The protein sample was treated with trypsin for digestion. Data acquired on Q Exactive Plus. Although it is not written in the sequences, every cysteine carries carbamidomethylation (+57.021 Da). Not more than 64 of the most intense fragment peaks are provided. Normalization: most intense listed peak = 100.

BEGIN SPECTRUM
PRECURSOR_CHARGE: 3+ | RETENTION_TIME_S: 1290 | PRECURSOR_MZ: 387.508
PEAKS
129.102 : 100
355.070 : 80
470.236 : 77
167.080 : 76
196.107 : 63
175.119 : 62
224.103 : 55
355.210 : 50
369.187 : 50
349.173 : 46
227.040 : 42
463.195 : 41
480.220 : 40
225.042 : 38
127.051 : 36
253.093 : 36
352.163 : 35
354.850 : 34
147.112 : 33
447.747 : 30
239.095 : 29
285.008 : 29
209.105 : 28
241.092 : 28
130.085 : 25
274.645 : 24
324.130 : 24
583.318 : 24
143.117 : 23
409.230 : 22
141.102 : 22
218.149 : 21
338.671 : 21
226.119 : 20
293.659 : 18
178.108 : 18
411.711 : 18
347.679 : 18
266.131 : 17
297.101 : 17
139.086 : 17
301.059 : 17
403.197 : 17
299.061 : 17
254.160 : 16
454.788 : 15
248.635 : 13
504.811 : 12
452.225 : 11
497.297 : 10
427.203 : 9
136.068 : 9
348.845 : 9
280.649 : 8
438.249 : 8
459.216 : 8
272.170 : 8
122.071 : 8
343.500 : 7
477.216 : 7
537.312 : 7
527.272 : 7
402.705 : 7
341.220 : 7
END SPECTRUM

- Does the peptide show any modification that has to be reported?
  Yes, the peptide is modified: phosphorylation on S2.

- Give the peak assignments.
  {"b2-H3PO4": 127.051, "y1-H2O": 129.102, "y1-NH3": 130.085, "y1": 147.112, "y3(2+)": 178.108, "y2": 218.149, "b3-H3PO4": 224.103, "int. DHA": 324.130, "y6-NH3(2+)": 347.679, "b4-H3PO4": 352.163, "parent-H3PO4(3+)": 354.850, "y3": 355.210, "y7-NH3(2+)": 411.711, "y4-H2O": 452.225, "y4": 470.236, "b5-H3PO4": 480.220, "y5": 583.318}

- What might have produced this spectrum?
  GS(+79.97)PQQIDHAK - almost certain

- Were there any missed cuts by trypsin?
  Zero missed sites.

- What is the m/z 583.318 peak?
  The peak at m/z 583.318 is assigned to y5, which represents the last 5 residues (IDHAK), charge 1+.